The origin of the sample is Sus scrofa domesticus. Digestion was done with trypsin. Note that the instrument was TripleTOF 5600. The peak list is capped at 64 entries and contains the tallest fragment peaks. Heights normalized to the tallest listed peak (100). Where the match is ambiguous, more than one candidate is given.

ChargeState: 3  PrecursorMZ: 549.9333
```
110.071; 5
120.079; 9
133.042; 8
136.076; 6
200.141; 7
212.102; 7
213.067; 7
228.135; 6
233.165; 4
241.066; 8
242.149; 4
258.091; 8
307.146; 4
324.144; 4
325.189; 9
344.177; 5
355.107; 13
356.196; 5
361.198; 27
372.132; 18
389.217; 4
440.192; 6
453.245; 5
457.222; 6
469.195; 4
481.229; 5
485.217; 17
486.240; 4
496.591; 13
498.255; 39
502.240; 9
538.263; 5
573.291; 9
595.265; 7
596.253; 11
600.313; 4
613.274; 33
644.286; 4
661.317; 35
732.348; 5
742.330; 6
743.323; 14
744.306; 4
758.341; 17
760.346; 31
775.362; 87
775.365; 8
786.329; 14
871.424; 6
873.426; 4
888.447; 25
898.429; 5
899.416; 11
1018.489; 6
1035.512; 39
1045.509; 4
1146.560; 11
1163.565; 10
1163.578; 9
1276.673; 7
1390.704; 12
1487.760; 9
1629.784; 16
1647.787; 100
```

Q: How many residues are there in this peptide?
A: Number of residues: 12.

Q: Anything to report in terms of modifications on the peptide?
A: Modified: yes (carbamidomethylation on C1).

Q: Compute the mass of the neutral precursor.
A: Evaluating 3 × (m/z − 1.00728) gives 1646.778 Da.

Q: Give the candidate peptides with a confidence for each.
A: C[Carbamidomethyl]PNLQFINYHWR (confident, 99%)

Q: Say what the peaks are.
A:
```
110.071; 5 H immonium
120.079; 9 F immonium
133.042; 8 a1
136.076; 6 Y immonium
200.141; 7 int(NL-CO)
212.102; 7 int(PN)
213.067; 7 unknown
228.135; 6 int(NL)
233.165; 4 unknown
241.066; 8 unknown
242.149; 4 int(LQ)
258.091; 8 b2
307.146; 4 unknown
324.144; 4 int(HW)
325.189; 9 int(PNL)
344.177; 5 y2-NH3
355.107; 13 b3-NH3
356.196; 5 int(NLQ)
361.198; 27 y2
372.132; 18 b3
389.217; 4 int(LQF)
440.192; 6 unknown
453.245; 5 int(PNLQ)
457.222; 6 a4
469.195; 4 unknown
481.229; 5 y3-NH3
485.217; 17 b4
486.240; 4 unknown
496.591; 13 y11^3
498.255; 39 y3
502.240; 9 unknown
538.263; 5 int(FINY)
573.291; 9 unknown
595.265; 7 b5-H2O
596.253; 11 b5-NH3
600.313; 4 int(PNLQF)
613.274; 33 b5
644.286; 4 y4-NH3
661.317; 35 y4
732.348; 5 a6
742.330; 6 b6-H2O
743.323; 14 b6-NH3
744.306; 4 unknown
758.341; 17 y5-NH3
760.346; 31 b6
775.362; 87 unknown
775.365; 8 y5
786.329; 14 unknown
871.424; 6 y6-NH3
873.426; 4 b7
888.447; 25 y6
898.429; 5 unknown
899.416; 11 unknown
1018.489; 6 y7-NH3
1035.512; 39 y7
1045.509; 4 unknown
1146.560; 11 y8-NH3
1163.565; 10 unknown
1163.578; 9 y8
1276.673; 7 y9
1390.704; 12 y10
1487.760; 9 y11
1629.784; 16 unknown
1647.787; 100 p
```